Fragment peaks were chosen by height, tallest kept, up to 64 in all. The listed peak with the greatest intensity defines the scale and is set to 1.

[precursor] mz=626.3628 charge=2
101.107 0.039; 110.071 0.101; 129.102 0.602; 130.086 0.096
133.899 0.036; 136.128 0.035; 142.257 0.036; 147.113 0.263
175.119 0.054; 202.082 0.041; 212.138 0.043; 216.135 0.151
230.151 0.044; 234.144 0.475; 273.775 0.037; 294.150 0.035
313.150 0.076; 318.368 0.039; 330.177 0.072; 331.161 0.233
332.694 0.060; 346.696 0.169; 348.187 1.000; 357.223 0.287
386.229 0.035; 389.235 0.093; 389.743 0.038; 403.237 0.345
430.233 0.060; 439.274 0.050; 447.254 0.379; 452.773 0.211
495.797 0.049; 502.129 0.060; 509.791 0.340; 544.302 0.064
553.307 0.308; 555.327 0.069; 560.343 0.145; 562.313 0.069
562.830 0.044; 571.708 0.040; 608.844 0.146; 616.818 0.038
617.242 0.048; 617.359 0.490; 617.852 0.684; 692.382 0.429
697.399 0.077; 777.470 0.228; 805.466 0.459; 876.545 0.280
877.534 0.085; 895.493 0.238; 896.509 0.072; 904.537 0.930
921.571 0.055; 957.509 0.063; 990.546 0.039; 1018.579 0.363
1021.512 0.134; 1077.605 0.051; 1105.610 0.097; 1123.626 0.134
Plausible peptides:
1. LSRPTHLVNSK [99%]
Calculated monoisotopic mass: 1250.7095 Da
Precursor error: +1.2 ppm
Bond coverage: 7 of 10
Observed mass: 1250.711 Da
Residues whose order the peaks leave open: L1-R3, P4-T5
Assigned peaks: immonium K = 101.11; immonium H = 110.07; y1-H2O = 129.10; y1-NH3 = 130.09; y1 = 147.11; int. NS = 202.08; y2-H2O = 216.14; y2 = 234.14; y3-H2O = 330.18; y3-NH3 = 331.16; b6^2+ = 346.70; y3 = 348.19; b3 = 357.22; b7^2+ = 403.24; y4-NH3 = 430.23; y4 = 447.25; b8^2+ = 452.77; b9^2+ = 509.79; b10-H2O^2+ = 544.30; b10^2+ = 553.31; b5 = 555.33; y5 = 560.34; precursor-H2O^2+ = 617.36; precursor-NH3^2+ = 617.85; b6 = 692.38; y6 = 697.40; a7 = 777.47; b7 = 805.47; a8 = 876.55; y8 = 895.49; b8 = 904.54; b9 = 1018.58; b10 = 1105.61

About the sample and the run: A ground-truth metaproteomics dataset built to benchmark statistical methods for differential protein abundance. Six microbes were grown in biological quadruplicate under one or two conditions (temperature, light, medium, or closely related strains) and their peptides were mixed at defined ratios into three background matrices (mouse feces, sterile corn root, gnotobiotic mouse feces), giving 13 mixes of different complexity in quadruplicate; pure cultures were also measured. Enzymatic digestion was performed using trypsin. Acquisition: HCD on Orbitrap Exploris 480.